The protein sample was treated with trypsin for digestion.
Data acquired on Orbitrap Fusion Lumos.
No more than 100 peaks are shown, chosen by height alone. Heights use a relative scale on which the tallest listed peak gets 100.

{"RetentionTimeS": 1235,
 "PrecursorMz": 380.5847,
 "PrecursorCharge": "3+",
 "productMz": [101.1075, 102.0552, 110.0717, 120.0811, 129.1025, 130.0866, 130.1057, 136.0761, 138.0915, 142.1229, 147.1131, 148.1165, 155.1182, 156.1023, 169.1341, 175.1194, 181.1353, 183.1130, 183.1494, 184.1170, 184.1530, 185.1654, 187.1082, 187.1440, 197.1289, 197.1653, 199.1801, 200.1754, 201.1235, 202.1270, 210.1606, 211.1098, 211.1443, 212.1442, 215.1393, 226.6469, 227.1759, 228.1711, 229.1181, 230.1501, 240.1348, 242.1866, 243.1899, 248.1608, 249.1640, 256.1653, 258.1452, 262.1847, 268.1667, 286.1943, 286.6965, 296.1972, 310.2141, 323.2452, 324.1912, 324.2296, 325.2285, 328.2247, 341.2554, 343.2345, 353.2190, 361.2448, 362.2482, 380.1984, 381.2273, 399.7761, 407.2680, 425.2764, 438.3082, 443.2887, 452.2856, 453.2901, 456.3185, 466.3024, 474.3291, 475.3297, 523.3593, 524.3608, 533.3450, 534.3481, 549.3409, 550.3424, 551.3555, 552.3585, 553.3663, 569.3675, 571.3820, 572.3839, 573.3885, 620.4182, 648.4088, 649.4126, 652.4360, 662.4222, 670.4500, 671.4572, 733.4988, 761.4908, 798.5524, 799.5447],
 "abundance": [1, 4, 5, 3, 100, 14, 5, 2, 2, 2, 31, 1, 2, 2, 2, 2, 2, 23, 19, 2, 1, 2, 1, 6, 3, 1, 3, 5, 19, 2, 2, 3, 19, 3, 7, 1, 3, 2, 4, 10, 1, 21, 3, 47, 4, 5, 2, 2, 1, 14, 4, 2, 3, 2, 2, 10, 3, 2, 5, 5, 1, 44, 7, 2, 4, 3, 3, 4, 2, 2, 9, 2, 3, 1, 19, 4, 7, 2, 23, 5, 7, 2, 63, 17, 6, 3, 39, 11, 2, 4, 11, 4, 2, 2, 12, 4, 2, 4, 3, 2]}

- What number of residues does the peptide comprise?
  Residues: 10.

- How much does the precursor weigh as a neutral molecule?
  1138.732 Da, i.e. (m/z − 1.00728) × 3.

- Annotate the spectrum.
  imm(K) 101.11
a1 102.06
y1-H2O 129.10
y1-NH3 130.09
y1-H2O M+1 130.11
y1 147.11
y1 M+1 148.12
int VP-CO 169.13
int PL-CO 183.15
int PL-CO M+1 184.15
int LT-CO 187.14
int VP 197.13
int LL-CO 199.18
int KV-CO 200.18
a2 201.12
a2 M+1 202.13
b2-H2O 211.11
int PL 211.14
int LT 215.14
b4-H2O^2 226.65
int LL 227.18
int KV 228.17
b2 229.12
y2-H2O 230.15
int IK 242.19
int IK M+1 243.19
y2 248.16
y2 M+1 249.16
y5^2 286.19
y5^2 M+1 286.70
int VPL 310.21
b3-H2O 324.19
int PLL 324.23
int LLT 328.22
int VIK 341.26
y3-H2O 343.23
y3 361.24
y3 M+1 362.25
y7^2 399.78
int PLLT 425.28
int IKVP 438.31
b4-H2O 452.29
b4-H2O M+1 453.29
y8^2 456.32
y4 474.33
y4 M+1 475.33
b5-H2O 551.36
b5-H2O M+1 552.36
b5-H2O M+2 553.37
b5 569.37
y5 571.38
y5 M+1 572.38
y5 M+2 573.39
b6-H2O 648.41
b6-H2O M+1 649.41
y6-H2O 652.44
y6 670.45
y6 M+1 671.46
b7-H2O 761.49
y7 798.55

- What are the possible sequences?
  EVIKVPLLTK
Probability: 0.99
Close rivals: nothing close

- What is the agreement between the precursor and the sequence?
  The computed m/z is 380.5848; the error is therefore -0.2 ppm.

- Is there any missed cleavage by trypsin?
  1, C-terminal to K4.

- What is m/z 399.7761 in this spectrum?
  The peak at m/z 399.7761 is y7^2: the last 7 residues (KVPLLTK), charge 2+.

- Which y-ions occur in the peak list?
  y1, y2, y3, y4, y5, y6, y7 and y8.